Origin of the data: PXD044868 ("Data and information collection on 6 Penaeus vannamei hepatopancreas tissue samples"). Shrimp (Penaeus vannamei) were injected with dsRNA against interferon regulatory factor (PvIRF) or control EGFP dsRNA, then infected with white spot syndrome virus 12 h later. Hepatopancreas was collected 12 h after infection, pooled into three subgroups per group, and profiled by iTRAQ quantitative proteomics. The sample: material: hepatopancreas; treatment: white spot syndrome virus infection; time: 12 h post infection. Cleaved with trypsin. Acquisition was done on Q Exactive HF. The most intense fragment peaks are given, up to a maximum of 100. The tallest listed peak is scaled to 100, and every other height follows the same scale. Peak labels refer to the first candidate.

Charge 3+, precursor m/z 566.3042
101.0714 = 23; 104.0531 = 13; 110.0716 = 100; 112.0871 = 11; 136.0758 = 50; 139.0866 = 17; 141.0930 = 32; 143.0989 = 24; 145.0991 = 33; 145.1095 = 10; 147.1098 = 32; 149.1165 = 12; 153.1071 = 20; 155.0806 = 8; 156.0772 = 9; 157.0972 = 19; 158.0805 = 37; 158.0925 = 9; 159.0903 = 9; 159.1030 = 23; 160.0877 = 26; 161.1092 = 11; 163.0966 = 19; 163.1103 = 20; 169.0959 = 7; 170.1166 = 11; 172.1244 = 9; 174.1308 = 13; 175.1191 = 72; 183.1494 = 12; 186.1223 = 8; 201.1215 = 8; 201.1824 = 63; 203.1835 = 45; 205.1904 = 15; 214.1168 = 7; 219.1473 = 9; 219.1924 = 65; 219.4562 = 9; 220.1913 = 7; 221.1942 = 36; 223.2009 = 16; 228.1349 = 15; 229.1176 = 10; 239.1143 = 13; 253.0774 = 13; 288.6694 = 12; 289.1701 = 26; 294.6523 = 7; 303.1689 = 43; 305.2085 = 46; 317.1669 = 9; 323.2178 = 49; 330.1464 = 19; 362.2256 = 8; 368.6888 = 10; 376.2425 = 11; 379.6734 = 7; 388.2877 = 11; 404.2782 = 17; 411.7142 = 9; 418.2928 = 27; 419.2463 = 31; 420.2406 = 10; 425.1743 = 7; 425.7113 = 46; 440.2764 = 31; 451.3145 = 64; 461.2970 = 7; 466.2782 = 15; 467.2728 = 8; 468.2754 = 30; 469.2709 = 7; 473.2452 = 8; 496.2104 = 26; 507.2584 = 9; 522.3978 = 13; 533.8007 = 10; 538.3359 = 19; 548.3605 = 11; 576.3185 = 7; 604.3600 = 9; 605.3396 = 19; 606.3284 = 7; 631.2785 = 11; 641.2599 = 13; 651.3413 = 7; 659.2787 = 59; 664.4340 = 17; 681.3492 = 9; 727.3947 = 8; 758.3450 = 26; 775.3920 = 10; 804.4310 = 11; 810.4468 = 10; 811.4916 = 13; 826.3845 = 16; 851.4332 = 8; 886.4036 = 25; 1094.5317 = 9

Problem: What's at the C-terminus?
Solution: Lysine, symbol K.

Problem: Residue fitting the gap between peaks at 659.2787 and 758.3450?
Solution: The interval measures 99.0663 and matches valine (V), residue mass 99.0684.

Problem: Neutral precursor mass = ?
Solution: The calculation (m/z − 1.00728) × 3 returns 1695.891 Da.

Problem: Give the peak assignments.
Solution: immonium H (110.07), y1 (451.31), b6 (659.28), immonium Y (136.08), b5 (496.21), b7 (758.35), b8 (886.40), immonium Q (101.07), b6 2+ (330.15), y3 (664.43), b2 (239.11), y4 (811.49), b6-H2O (641.26), a6 (631.28), b4 (425.17), b7 2+ (379.67)

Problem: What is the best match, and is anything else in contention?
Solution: {"HTGEAYVQFVNK[iTRAQ8plex]": 0.99}

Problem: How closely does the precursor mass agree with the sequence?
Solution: A theoretical m/z of 566.3035 puts the error at +1.2 ppm.